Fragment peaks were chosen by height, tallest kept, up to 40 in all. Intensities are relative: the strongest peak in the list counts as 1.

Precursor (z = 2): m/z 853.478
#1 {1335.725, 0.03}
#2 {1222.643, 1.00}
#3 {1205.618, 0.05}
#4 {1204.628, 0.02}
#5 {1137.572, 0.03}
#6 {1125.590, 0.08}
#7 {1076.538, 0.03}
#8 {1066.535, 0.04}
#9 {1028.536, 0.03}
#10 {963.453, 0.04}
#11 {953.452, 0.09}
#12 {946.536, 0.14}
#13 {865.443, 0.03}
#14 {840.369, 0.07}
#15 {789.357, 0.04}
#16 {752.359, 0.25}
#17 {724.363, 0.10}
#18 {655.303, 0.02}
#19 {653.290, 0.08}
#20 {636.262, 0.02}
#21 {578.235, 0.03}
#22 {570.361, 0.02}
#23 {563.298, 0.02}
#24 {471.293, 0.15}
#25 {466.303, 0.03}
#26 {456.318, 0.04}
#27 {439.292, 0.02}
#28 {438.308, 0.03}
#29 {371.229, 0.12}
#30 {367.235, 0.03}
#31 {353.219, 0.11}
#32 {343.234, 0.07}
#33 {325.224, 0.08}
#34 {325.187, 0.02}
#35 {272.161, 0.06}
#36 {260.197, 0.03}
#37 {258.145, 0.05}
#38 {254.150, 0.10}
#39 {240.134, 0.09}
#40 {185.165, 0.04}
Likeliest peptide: IGTVIPPSENQVPNIK [very strong]
Chemical formula: C76H128N20O24
Backbone bonds with an ion: 8 of 15
Protein match: Protein SPA2 (SPA2, P23201)
Protein positions: 676-691
Organism: Saccharomyces cerevisiae
Observed mass: 1704.941 Da
Order taken from the database: I1-T3, S8-Q11, P13-N14, I15-K16
Interpreted peaks:
240.13	int(GTV-18)
254.15	b3-18
258.15	int(GTV)
260.20	y2
272.16	b3
325.19	int(QVP)
343.23	a4
353.22	b4-18
371.23	b4
466.30	b5-18
471.29	y4
563.30	y10^2
570.36	y5
653.29	int(PPSENQ)
655.30	int(PSENQV)
1028.54	y9
1125.59	y10
1204.63	y11-18
1205.62	y11-17
1222.64	y11
1335.73	y12

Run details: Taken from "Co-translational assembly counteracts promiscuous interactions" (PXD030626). The sample derives from Saccharomyces cerevisiae. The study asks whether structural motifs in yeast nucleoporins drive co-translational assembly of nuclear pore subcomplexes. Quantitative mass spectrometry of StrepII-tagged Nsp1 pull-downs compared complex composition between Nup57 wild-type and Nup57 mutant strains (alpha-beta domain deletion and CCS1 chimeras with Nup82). Recorded for this sample: material: affinity pull-down eluate. Digest: trypsin. The data come from Orbitrap Fusion Lumos. Fragment peaks have been charge-reduced to 1+ wherever their charge could be determined.